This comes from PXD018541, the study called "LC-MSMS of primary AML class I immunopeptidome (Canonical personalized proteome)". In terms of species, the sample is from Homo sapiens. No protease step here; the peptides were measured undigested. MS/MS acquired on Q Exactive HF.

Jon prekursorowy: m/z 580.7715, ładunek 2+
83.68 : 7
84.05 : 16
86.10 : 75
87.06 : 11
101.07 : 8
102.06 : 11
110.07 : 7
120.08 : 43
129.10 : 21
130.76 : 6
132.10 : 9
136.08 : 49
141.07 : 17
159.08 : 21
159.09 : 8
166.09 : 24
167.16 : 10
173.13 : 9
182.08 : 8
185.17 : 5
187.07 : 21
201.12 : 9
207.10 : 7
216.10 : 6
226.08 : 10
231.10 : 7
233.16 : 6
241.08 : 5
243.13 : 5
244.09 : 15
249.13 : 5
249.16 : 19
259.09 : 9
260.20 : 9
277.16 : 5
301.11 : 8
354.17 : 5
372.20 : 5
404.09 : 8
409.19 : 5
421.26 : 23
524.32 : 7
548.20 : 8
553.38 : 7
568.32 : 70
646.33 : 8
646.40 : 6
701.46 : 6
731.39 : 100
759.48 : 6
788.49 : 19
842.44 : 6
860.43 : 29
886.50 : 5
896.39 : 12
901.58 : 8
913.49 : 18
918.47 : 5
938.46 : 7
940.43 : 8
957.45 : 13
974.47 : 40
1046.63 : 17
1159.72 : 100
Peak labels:
- y1, 166.09
- y3, 421.26
- y4, 568.32
- y5, 731.39
- y6, 860.43
- y7, 974.47
- b2, 187.07
- b3, 301.11
- b7, 896.39
- y7-17, 957.45
- a2, 159.08
- EN-28 internal, 216.10
- EN-18 internal, 226.08
- EN internal, 244.09
- immonium E-18, 84.05
- immonium N, 87.06
- immonium E, 102.06
- immonium F, 120.08
- immonium Y, 136.08
Call: GENEYFRVF, 99%
Formula: C54H73N13O16
Precursor error: -1.2 ppm
Share of listed intensity explained: 49%
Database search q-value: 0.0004
Species: Homo sapiens
Neutral mass: 1159.528 Da
Stretches of unproven order: G1-E2